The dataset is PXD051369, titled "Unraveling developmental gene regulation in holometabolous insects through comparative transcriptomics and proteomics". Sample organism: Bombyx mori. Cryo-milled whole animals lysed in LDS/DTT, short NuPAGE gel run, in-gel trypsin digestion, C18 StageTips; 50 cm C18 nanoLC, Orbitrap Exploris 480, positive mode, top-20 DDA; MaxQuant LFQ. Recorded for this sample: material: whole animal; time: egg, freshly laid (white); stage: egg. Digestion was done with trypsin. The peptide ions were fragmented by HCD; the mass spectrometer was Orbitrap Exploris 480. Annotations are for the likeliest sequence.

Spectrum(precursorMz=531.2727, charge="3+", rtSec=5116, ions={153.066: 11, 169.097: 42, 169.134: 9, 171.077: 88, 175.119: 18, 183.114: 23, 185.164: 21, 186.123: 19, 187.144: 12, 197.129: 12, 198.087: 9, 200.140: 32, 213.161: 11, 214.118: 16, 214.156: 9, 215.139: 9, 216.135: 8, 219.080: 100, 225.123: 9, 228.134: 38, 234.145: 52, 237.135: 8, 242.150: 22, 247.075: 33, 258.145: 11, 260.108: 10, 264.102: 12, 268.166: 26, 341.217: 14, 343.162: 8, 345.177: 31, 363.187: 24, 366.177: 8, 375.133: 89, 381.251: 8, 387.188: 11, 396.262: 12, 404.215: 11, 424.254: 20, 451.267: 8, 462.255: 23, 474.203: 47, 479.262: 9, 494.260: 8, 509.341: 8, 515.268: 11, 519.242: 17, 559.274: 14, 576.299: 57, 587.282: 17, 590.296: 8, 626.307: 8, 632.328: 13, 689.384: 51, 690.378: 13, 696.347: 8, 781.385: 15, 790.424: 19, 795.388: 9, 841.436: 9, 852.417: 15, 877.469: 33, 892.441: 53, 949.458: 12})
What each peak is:
y2 +SK 234.145
y3 +E 363.187
y4 +V 462.255
y5 +N 576.299
y6 +L 689.384
y7 +T 790.424
y8 +S 877.469
b2 +DM 247.075
b3 +Q 375.133
b4 +V 474.203
b5 +L 587.282
y2-H2O 216.135
y3-H2O 345.177
y5-NH3 559.274
y9-H2O 2+ 494.260
a2 219.080
internal VL-CO 185.164
internal NV-CO 186.123
internal TL-CO 187.144
internal TL-H2O 197.129
internal QV-CO 200.140
internal VL 213.161
internal NV 214.118
internal LQ-CO 214.156
internal TL 215.139
internal QV 228.134
internal LQ 242.150
internal MQ 260.108
internal QVL 341.217
internal NVE 343.162
Sequences that fit:
- DMQVLQSTLNVESK (99%)
PTMs: none
Formula: C66H114N18O25S
Calculated mass: 1590.7923 Da
Explained intensity: 60%
Bond coverage: 11 of 13
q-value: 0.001
Neutral mass: 1590.796 Da
Order not fixed by the main ion series: D1-M2, S13-K14